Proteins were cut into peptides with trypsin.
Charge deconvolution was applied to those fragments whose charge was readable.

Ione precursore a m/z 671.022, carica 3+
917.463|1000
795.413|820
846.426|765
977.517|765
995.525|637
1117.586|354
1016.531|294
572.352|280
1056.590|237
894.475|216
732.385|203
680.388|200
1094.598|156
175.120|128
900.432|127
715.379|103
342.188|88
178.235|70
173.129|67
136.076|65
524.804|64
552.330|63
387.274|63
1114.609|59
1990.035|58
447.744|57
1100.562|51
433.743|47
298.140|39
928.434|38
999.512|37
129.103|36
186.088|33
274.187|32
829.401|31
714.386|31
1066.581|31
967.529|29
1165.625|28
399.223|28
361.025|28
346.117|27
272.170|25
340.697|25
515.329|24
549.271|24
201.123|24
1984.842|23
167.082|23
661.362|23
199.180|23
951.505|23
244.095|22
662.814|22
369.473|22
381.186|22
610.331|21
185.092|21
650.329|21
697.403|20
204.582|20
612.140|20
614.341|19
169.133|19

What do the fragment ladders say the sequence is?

With m/z 671.022 and charge 3+, the precursor has a neutral mass of 2010.044 Da.

y ions read from the C-terminal end; the starting point is water plus a proton (19.018):
y1 175.120: +156.102 = R
y2 274.187: +99.067 = V
y3 387.274: +113.087 = L/I
y4 515.329: +128.055 = Q
y5 572.352: +57.023 = G
y6 732.385: +160.033 = C(+57.02)
y7 846.426: +114.041 = N
y8 917.463: +71.037 = A
y9 1016.531: +99.068 = V
y10 1117.586: +101.055 = T
The whole peptide (MH+) lies 893.47 above the last y ion, matching a gap of unknown composition

Stepping through the b ions from the N-terminus, beginning from a proton (1.007):
b2 186.088: +185.081 = a gap (could be A + N, or G + Q, in either order)
b3 342.188: +156.100 = R
b5 552.330: +210.142 = a gap (could be L/I + P, in either order)
b6 680.388: +128.058 = Q
b7 795.413: +115.025 = D
b8 894.475: +99.062 = V
b9 995.525: +101.050 = T
b10 1094.598: +99.073 = V
b11 1165.625: +71.027 = A

From these steps alone: [gap 185.081]R[gap 210.142]QDVTVANC(cam)GQLVR. I and L are not distinguished.

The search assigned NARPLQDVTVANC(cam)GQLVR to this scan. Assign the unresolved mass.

185.081 Da is NA, whose residues add up to 185.080.
210.142 Da is PL, whose residues add up to 210.137.
The peptide's calculated mass is 2010.043 Da.

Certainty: 0.99
Fragment ions: y1 175.120, y2 274.187, y3 387.274, y4 515.329, y5 572.352, y6 732.385, y7 846.426, y8 917.463, y9 1016.531, y10 1117.586, b2 186.088, b3 342.188, b5 552.330, b6 680.388, b6++ 340.697, b7 795.413, b8 894.475, b8++ 447.744, b9 995.525, b10 1094.598, b11 1165.625, y7-NH3 829.401, y8-NH3 900.432, y9-NH3 999.512, y10-NH3 1100.562, b9-H2O 977.517, a9 967.529, VT-CO internal 173.129, VT internal 201.123, QD internal 244.095, ANC(cam) internal 346.117